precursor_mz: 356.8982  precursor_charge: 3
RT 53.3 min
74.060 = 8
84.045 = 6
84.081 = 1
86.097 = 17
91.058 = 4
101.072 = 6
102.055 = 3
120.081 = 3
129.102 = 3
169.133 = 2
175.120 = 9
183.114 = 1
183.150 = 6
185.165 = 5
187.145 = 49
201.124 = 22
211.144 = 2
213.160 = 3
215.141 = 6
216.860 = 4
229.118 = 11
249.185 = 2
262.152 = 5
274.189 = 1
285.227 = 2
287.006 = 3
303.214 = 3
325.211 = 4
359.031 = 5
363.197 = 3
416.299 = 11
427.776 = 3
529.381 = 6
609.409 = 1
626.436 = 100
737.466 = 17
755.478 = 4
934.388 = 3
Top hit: TLVEPILKR
ID confidence: firm
Mods: none; Formula: C49H89N13O13; Theoretical neutral mass: 1067.6703 Da; Precursor error: +2.3 ppm; Matched intensity: 85%; Cleavages seen: 7 of 8; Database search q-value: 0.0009; Source protein: Transmembrane protein 9B (TMEM9B, Q9NQ34); Precursor neutral mass: 1067.673 Da; Order taken from the database: T1-L2
Fragment matches: [(74.060, "a1+"), (84.045, "immonium E-H2O"), (84.081, "immonium K-NH3"), (86.097, "immonium L/I"), (102.055, "immonium E"), (175.120, "y1+"), (183.150, "int. PI-CO"), (185.165, "int. LV-CO"), (187.145, "a2+"), (201.124, "int. VE-CO"), (211.144, "int. PI"), (213.160, "int. LV"), (215.141, "b2+"), (229.118, "int. VE"), (303.214, "y2+"), (416.299, "y3+"), (427.776, "y7++"), (529.381, "y4+"), (609.409, "y5-NH3+"), (626.436, "y5+"), (737.466, "y6-H2O+"), (755.478, "y6+")]

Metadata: Sample species: Homo sapiens. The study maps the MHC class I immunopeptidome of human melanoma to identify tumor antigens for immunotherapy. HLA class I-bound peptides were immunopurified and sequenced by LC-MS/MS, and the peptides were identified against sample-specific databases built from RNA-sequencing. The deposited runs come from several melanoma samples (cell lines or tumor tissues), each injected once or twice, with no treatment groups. Experimental condition: extract: MHC class I immunoprecipitated peptides. Take into account that no protease digestion was applied to these peptides. Acquisition instrument: orbitrap.